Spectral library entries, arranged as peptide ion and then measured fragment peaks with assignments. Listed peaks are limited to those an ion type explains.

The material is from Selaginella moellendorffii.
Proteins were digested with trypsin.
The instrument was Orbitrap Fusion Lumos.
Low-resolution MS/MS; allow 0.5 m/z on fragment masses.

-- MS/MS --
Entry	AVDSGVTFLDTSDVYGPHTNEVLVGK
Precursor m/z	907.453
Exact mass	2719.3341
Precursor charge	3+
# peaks
808.0 (10) = y15^2
851.2 (25) = y24^3
858.4 (11) = y16^2
859.3 (22) = y8
1046.5 (100) = y19^2
1146.6 (35) = y21^2
1218.3 (11) = y23^2
Est. probability: 0.99